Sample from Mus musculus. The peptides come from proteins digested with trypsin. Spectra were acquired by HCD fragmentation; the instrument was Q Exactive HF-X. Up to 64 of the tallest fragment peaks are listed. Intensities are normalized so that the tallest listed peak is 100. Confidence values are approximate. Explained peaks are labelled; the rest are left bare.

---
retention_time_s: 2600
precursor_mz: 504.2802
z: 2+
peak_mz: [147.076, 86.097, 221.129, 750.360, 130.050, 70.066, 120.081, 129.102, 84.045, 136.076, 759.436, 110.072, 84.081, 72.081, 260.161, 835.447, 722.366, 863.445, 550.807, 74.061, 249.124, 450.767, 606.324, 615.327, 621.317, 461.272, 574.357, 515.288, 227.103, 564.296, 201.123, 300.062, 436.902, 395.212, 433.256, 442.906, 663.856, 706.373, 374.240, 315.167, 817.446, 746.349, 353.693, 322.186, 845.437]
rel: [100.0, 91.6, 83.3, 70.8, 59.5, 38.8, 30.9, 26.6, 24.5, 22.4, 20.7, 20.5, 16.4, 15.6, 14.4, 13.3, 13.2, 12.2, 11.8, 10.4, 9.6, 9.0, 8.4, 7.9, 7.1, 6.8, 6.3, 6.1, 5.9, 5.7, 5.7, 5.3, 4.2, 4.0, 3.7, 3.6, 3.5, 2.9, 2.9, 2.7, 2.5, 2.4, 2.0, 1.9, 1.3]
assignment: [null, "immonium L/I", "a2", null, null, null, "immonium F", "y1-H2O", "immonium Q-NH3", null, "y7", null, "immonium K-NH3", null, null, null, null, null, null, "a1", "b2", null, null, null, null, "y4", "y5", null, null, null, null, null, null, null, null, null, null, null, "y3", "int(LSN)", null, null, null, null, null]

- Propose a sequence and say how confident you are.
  {"TFGQLSNLK": "very high"}
Probable co-eluting peptide: RLYMGEIQ [z=2] - y1 147.076, y2 260.161, b3 433.256, b4 564.296, b5 621.317, b6 750.360, b7 863.445